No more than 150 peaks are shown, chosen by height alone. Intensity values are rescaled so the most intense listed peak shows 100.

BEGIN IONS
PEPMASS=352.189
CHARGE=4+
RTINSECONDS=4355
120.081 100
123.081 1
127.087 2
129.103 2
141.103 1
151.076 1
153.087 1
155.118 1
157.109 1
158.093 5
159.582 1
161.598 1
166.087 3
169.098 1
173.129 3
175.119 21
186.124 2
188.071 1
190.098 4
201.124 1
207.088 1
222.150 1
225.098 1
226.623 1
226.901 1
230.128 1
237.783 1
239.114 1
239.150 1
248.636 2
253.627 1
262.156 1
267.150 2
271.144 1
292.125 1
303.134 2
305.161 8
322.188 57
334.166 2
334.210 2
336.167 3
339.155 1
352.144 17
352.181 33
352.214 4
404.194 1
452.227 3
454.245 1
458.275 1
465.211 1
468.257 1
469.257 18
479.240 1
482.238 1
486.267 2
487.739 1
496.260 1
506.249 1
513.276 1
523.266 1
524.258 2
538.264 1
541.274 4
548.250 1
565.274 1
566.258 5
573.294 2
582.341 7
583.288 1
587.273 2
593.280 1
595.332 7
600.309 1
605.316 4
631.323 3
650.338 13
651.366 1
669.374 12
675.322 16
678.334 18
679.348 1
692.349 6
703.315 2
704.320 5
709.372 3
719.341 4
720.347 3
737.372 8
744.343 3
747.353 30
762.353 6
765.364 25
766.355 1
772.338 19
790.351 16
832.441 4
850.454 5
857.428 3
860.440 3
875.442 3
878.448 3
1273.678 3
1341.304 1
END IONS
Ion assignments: y1 = 175.12, y2 = 322.19, y2(2+) = 161.60, y3 = 469.26, y4 = 582.34, y5 = 669.37, y7(2+) = 454.25, b5 = 600.31, b6 = 737.37, y1-H2O = 157.11, y1-NH3 = 158.09, y2-NH3 = 305.16, y2-NH3(2+) = 153.09, y3-NH3 = 452.23, y5-H2O = 651.37, y10-H2O = 1273.68, b4-NH3 = 482.24, b5-NH3 = 583.29, b7-NH3(2+) = 404.19, a2 = 186.12, a6 = 709.37, SL-CO internal = 173.13, SL internal = 201.12, HS-H2O internal = 207.09, HS internal = 225.10, TH internal = 239.11, VRET internal = 486.27, RETH internal = 524.26, immonium F = 120.08
Shortlist: {"NVRETHSLFFR": "99%"}
Modified residues: none
Monoisotopic mass: 1404.7262 Da
Matched intensity: 45%
Cleavages seen: 7 of 10
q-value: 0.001
From protein: Dolichyl-diphosphooligosaccharide--protein glycosyltransferase 48 kDa subunit (DDOST, P39656)
Position in protein: 55-65
Residues whose order the peaks leave open: N1-E4

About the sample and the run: Material from Homo sapiens was analysed. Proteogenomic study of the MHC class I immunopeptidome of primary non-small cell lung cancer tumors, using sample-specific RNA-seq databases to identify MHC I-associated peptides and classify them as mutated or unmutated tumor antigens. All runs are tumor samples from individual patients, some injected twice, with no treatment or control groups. Experimental condition: material: lung tumor tissue; clinical group: non-small cell lung carcinoma; extract: MHC class I immunoprecipitation (W6/32), eluted peptides. Protease treatment was omitted before the peptides were measured. Acquisition instrument: orbitrap.